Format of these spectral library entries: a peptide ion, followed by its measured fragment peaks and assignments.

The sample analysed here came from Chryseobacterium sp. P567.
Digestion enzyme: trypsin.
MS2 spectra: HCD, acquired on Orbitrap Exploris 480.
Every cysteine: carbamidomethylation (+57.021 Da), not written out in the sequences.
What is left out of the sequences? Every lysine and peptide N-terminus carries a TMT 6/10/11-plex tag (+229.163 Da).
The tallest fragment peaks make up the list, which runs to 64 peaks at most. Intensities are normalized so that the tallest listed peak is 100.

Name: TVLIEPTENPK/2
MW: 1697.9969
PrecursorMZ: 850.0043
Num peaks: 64
173.150 3
175.156 4
176.160 5
188.159 4
199.108 2 internal PT
202.078 12
218.065 2
230.170 55 tag ion
287.191 6
303.223 10 a1
310.140 2
313.207 2
316.203 3
331.218 40 b1
376.275 13 y1
386.260 5
402.291 13 a2
412.275 6 b2-H2O
429.301 2
430.286 55 b2
442.193 4 internal PTEN
455.320 2 y2-H2O
457.760 2 y6 2+
472.326 2
473.328 100 y2
515.375 10 a3
543.370 87 b3
569.360 2 y3-H2O
570.345 4 y3-NH3
587.371 28 y3
628.459 7 a4
656.454 56 b4
698.401 2 y4-H2O
716.413 10 y4
756.390 2
757.390 4
757.500 11 a5
785.496 81 b5
817.460 6 y5
827.991 6
828.504 2
840.999 13 p-H2O 2+
882.549 2 b6
896.501 4 y6-H2O
897.487 4 y6-NH3
913.510 2
914.512 88 y6
983.597 4 b7
1025.544 13 y7-H2O
1043.556 33 y7
1084.645 2 a8
1094.629 2 b8-H2O
1112.638 11 b8
1139.617 2 y8-NH3
1156.640 22 y8
1198.686 4 a9
1226.682 17 b9
1269.724 18 y9
1368.791 8 y10
1469.840 5
1523.861 3
1524.857 3
1540.879 8
1541.878 25
Confidence: near certain, 99%

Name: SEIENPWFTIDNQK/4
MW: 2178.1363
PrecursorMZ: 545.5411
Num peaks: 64
116.070 8
120.081 41 imm. F
125.071 10
132.077 5
157.125 6
159.092 16 imm. W
187.144 11
202.077 15
221.128 5 internal FT-CO
226.082 10
230.077 5 internal DN
230.170 38 tag ion
231.113 6 internal FT-H2O
243.665 7
244.157 7 y2-NH3 2+
249.123 7 internal FT
256.144 27 internal PW-CO
271.660 6
284.139 31 internal PW
292.174 9
313.243 12
317.202 6 b1
330.270 4
376.275 100 y1
401.710 6
418.250 8 a2
427.725 5
431.207 8 internal PWF
442.322 5
446.244 59 b2
450.236 7
487.307 21 y2-NH3
504.334 23 y2
514.244 12
520.766 8
523.344 7
529.279 4
530.292 16
531.335 10 a3
532.255 7 internal PWFT
534.764 6
555.407 9
559.328 46 b3
584.324 7
601.351 9 y3-NH3
618.377 14 y3
660.376 9 a4
681.339 5
688.371 61 b4
699.351 12
705.398 7
716.377 18 y4-NH3
733.403 19 y4
757.393 7
774.417 9 a5
785.388 9 b5-NH3
802.413 84 b5
829.461 4 y5-NH3
846.488 6 y5
889.440 5
890.441 19
899.466 7 b6
947.536 6 y6
1068.518 5 b7-NH3
Confidence: near certain, 99%